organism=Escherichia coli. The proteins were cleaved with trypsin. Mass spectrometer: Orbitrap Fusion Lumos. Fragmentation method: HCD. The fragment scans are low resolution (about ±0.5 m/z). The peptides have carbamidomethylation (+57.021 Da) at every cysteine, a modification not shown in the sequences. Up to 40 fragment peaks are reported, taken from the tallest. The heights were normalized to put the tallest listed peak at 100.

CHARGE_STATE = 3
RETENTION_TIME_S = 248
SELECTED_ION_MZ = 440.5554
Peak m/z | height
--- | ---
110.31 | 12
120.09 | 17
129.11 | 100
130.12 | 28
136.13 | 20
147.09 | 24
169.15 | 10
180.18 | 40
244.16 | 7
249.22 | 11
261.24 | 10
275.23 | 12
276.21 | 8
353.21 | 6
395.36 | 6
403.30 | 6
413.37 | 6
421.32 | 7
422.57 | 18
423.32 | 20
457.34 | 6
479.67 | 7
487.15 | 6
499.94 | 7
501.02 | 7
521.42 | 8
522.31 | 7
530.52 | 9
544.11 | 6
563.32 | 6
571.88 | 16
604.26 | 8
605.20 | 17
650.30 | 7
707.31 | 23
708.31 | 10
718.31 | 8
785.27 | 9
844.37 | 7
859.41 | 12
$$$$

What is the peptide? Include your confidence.
LM(+15.99)TNHGGGNFKK
Assignment confidence: confident, 99%
Lower-ranked matches: nothing close

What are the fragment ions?
129.11 [y1-H2O], 147.09 [y1], 707.31 [y7], 422.57 [y8++ or y3], 120.09 [imm F], 110.31 [imm H], 275.23 [y2], 708.31 [y7 13C], 261.24 [b2], 530.52 [y10++], 604.26 [y11++], 521.42 [y10-H2O++], 479.67 [y9++], 844.37 [y8], 650.30 [y6]

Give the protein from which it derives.
Histidine--tRNA ligase (hisS, P60908), residues 360 to 371.

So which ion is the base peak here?
m/z 129.11 is assigned as y1-H2O, that is, the last residue (K), charge 1+ after loss of water.

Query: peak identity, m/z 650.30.
At m/z 650.30 the ion is y6, which denotes the last 6 residues (GGNFKK), charge 1+.